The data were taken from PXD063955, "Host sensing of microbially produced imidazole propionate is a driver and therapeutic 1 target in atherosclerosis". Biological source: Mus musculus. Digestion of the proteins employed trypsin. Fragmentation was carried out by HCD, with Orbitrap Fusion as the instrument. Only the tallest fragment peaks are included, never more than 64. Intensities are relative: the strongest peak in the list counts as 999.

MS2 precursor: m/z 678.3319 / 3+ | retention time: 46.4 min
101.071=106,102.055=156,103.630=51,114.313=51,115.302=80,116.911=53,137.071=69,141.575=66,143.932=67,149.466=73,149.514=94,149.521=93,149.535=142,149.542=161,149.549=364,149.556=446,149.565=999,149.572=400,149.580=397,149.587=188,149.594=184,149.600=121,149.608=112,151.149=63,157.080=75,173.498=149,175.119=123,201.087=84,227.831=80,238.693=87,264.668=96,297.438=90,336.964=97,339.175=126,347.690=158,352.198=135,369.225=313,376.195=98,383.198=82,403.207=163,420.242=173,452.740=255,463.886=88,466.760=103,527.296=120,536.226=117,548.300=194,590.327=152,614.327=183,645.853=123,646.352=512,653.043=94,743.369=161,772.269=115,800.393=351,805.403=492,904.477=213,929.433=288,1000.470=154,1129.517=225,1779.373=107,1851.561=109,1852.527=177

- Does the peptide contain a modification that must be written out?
  Yes, the peptide carries a TMTpro tag on the N-terminus.

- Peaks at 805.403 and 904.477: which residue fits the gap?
  The gap amounts to 99.074; the matching residue is valine (V) at residue mass 99.068.

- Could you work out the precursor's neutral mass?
  The value is 2031.974 Da, the product of (m/z − 1.00728) and 3.

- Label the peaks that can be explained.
  imm. Q 101.07; imm. E 102.06; y1 175.12; y3-NH3 352.20; y3 369.23; b1 420.24; y5 527.30; b2 548.30; y6 614.33; y7 743.37; y8 800.39; b4 805.40; b5 904.48; y9 929.43; y10 1000.47; y11 1129.52

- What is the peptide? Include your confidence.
  - (tmtpro)-DQEQVEAEGESSAPPR - 0.99